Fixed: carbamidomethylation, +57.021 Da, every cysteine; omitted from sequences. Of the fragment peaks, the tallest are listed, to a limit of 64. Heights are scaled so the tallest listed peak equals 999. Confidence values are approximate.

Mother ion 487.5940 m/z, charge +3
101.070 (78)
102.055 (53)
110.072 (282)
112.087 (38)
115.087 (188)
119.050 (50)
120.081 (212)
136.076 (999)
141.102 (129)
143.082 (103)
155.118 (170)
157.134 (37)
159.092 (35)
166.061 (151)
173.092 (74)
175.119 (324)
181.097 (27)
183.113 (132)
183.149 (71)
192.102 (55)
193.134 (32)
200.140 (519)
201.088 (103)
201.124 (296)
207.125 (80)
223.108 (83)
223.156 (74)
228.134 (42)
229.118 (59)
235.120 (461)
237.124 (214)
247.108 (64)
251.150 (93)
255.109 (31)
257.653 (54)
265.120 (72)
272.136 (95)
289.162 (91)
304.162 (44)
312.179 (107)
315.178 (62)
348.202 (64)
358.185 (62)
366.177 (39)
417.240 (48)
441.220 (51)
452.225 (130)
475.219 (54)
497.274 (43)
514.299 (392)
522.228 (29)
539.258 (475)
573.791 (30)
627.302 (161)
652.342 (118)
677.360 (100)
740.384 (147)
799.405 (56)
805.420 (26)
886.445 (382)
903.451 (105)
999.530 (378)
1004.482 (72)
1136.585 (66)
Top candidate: NIPHLSFLSYNR
Probability: 99%
Runners-up: nothing close
Modifications: none
Formula: C67H101N19O18
Explained intensity: 61%
Bonds covered: 10 of 11
Source protein: Large ribosomal subunit protein uL4 (rplD, S6A981)
Neutral mass: 1459.760 Da
Fragment assignments: y1 (175.119); y2 (289.162); y3 (452.225); y4 (539.258); y5 (652.342); y6 (799.405); y7 (886.445); y8 (999.530); y9 (1136.585); b2 (228.134); y2-NH3 (272.136); y4-NH3 (522.228); a2 (200.140); int(LS-H2O) (183.113); int(LS) (201.124); int(PH-CO) (207.125); int(HL-CO) (223.156); int(PH) (235.120); int(HL) (251.150); int(IPH) (348.202); Imm-H (110.072); Imm-R-NH3 (112.087); Imm-F (120.081); Imm-Y (136.076)

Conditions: The sample: organism: Treponema pedis; material: cell pellet. The proteins had been digested by trypsin. Which instrument? Q Exactive.